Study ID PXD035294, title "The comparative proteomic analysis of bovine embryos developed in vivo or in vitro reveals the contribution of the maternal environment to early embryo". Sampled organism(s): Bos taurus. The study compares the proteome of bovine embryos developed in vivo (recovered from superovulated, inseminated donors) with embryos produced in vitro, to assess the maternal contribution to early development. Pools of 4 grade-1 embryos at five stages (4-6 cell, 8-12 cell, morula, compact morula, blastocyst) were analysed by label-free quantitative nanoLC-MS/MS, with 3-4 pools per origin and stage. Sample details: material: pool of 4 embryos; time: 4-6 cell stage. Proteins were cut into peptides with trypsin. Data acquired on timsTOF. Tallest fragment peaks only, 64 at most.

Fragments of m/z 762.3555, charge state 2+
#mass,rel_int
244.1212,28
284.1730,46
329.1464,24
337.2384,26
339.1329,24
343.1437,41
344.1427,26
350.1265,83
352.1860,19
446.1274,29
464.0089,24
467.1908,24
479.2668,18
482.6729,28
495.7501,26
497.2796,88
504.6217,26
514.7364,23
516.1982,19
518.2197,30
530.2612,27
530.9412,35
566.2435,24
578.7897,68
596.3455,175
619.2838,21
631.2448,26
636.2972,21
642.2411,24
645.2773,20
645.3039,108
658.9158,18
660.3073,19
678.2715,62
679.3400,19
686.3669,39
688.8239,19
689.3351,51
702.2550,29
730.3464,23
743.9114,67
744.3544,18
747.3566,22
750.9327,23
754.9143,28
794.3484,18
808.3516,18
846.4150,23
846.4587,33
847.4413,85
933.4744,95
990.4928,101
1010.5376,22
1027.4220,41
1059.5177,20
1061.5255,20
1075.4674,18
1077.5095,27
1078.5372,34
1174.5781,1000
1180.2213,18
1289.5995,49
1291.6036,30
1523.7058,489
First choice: FSDPSGSSYVAAAHK
Confidence: 99%
Other contenders: none found
PTMs: none
Formula: C67H98N18O23
Monoisotopic mass: 1522.7052 Da
Intensity explained: 68%
Bond coverage: 10 of 14
Protein match: Hydroxysteroid (17-beta) dehydrogenase 1 (HSD17B1, Q1JQD0)
Residues: 268-282
Organism: Bos taurus
Observed mass: 1522.696 Da
Stretches of unproven order: S8-Y9, H14-K15
Assigned peaks: y2 (284.1730), y5 (497.2796), y6 (596.3455), y9 (933.4744), y10 (990.4928), y10 2+ (495.7501), y11 (1077.5095), y12 (1174.5781), y13 (1289.5995), y13 2+ (645.3039), y14 2+ (688.8239), b3 (350.1265), b7 (678.2715), b10 (1027.4220), y11-H2O (1059.5177), y11-H2O 2+ (530.2612), y12-H2O 2+ (578.7897), y13-H2O 2+ (636.2972), b5-H2O (516.1982), precursor (1523.7058)